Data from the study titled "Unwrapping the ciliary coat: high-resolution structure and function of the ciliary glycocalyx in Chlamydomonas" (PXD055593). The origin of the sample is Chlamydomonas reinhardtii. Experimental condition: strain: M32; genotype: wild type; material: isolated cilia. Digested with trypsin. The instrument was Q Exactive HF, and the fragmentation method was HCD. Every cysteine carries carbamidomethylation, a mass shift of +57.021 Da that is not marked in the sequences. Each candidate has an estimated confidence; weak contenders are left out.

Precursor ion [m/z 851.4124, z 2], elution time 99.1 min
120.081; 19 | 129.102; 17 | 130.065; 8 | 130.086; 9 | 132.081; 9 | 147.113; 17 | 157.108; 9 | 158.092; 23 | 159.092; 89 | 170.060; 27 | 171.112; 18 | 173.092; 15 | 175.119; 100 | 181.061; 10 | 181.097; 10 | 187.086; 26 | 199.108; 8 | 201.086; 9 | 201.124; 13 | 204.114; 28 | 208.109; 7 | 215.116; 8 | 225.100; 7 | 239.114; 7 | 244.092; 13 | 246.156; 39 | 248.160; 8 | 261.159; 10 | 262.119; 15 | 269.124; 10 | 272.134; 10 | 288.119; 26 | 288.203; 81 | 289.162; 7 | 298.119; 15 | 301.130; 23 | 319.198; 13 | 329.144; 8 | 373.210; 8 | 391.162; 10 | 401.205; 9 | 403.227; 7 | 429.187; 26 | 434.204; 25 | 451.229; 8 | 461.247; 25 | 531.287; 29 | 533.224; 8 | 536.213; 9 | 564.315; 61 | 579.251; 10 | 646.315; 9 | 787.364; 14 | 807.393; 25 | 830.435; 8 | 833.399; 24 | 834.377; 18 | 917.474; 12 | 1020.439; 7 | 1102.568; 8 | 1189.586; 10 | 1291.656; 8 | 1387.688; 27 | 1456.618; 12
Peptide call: WQPTSGQSAIDQDIR
Confidence: 99%
Mods: none | Formula: C72H112N22O26 | Intensity explained: 36% | Cleavages seen: 10 of 14 | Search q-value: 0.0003 | Protein's organism: Chlamydomonas reinhardtii | Neutral mass: 1700.810 Da | Order not fixed by the main ion series: W1-Q2, P3-T4, G6-Q7, A9-I10
Peak identities: y1 175.119, y2 288.203, y3 403.227, y4 531.287, y5 646.315, y7 830.435, y8 917.474, y10 1102.568, y11 1189.586, y13 1387.688, y1-H2O 157.108, y1-NH3 158.092, b2-NH3 298.119, Imm-W 159.092